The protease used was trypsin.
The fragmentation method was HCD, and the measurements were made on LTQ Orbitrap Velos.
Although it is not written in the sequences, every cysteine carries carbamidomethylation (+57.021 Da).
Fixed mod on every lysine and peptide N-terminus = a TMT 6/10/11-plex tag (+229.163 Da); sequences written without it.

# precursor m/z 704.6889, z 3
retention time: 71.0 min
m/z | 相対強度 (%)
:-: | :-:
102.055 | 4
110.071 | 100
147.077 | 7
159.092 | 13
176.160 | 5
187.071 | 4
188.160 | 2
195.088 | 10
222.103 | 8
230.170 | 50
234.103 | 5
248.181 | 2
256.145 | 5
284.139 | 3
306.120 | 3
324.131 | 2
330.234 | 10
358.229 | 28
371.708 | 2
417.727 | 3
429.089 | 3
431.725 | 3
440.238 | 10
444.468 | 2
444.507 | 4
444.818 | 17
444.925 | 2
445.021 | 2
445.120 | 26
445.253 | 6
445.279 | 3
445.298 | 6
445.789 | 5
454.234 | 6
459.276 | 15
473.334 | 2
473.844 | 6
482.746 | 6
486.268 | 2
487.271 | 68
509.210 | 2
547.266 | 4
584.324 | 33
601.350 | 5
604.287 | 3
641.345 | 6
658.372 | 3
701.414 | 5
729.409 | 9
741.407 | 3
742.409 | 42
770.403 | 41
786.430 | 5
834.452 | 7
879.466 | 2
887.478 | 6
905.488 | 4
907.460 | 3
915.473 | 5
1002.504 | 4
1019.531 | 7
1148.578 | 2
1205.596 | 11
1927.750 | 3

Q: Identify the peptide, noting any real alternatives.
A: QEPWHGENAKGESGQ (confidence 0.99)

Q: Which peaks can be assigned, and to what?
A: [(110.071, "immonium H"), (487.271, "b2+"), (230.170, "whole tag"), (742.409, "a4+"), (770.403, "b4+"), (584.324, "b3+"), (358.229, "b1+"), (459.276, "a2+"), (159.092, "immonium W"), (1205.596, "y10+"), (330.234, "a1+"), (195.088, "int HG"), (1019.531, "y8+"), (834.452, "y6+"), (147.077, "y1+"), (482.746, "b6++"), (887.478, "y7-H2O+"), (454.234, "b5++"), (256.145, "int PW-CO"), (187.071, "y2-NH3+"), (547.266, "b7++"), (102.055, "immonium E"), (905.488, "y7+"), (1002.504, "y8-NH3+"), (604.287, "b8++"), (907.460, "b5+"), (417.727, "y6++"), (306.120, "int HGE-H2O"), (284.139, "int PW"), (879.466, "a5+"), (324.131, "int HGE"), (1148.578, "y9+")]

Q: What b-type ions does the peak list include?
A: b1, b2, b3, b4, b5, b6, b7 and b8.

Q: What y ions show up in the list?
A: y1, y6, y7, y8, y9 and y10.